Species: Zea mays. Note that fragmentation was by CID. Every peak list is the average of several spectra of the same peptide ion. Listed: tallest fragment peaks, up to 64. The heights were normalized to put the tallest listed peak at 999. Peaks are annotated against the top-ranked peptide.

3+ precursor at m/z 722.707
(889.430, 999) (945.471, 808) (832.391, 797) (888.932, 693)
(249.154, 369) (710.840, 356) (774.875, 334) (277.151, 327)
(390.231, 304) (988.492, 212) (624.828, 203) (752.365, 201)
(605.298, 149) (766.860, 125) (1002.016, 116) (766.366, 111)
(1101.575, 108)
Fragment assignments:
605.298	y5
752.365	y6 +F
889.430	y7 +H
988.492	y8 +V
1101.575	y9 +L
624.828	y10++ +F
710.840	y12++ +GD
774.875	y13++ +Q
832.391	y14++ +D
888.932	y15++ +L
945.471	y16++ +L
1002.016	y17++ +L
277.151	b2 +YL
390.231	b3 +L
766.366	y13-NH3++
249.154	a2
766.860	y13-NH3++ isotope
Call: YLLLDQGDFLVHFMDIAR
ID confidence: firm
Runners-up: none
Modifications: none
Share of listed intensity explained: 100%
Cleavages seen: 12 of 17
Residues whose order the peaks leave open: G7-D8, M14-R18